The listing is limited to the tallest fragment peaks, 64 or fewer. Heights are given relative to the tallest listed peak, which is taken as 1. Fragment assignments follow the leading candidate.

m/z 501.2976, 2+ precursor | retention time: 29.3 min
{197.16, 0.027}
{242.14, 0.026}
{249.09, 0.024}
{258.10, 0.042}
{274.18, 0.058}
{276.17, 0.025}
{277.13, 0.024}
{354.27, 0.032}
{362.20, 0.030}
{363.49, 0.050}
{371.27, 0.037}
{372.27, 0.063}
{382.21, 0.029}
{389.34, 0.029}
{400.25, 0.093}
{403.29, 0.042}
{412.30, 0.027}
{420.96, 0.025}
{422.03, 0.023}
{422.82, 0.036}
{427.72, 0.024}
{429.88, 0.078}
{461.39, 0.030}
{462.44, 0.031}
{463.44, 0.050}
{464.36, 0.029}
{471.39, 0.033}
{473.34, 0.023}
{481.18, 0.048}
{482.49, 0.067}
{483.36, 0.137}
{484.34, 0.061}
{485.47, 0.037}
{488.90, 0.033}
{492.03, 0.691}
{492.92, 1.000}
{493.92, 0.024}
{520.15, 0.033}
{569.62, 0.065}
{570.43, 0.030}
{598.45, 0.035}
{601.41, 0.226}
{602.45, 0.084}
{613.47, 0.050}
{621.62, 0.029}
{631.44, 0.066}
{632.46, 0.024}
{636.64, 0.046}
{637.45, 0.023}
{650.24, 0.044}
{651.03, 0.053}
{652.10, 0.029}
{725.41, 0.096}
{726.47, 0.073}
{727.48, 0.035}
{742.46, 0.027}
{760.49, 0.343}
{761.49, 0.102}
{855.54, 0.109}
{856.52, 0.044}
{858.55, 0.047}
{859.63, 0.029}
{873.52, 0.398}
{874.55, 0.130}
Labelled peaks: 276.17 (y2), 354.27 (b3-NH3), 389.34 (y3), 483.36 (b4-NH3), 492.03 (precursor-H2O²⁺), 631.44 (y5), 632.46 (y5 13C), 742.46 (y6-H2O), 760.49 (y6), 761.49 (y6 13C), 855.54 (b7), 873.52 (y7), 874.55 (y7 13C)
Likeliest peptide: KIEELLEK
Confidence in the match: good
PTMs: none
Chemical formula: C45H80N10O15
Mass error: +0.2 ppm
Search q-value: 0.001

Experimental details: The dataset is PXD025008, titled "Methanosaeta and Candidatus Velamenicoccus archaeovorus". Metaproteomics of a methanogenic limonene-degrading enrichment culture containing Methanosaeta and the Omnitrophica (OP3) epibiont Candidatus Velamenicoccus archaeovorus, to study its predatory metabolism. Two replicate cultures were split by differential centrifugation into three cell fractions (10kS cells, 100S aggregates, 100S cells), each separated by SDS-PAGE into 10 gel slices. Sample conditions: run type: fraction series; organism: Methanosaeta and Candidatus Velamenicoccus archaeovorus (enrichment culture); material: cells; medium: methanogenic medium with limonene as carbon source; fraction: gel slice 10. Protease: trypsin. Data were collected with CID fragmentation on LTQ Orbitrap Velos. Fragment masses are of low resolution, good to about 0.5 m/z.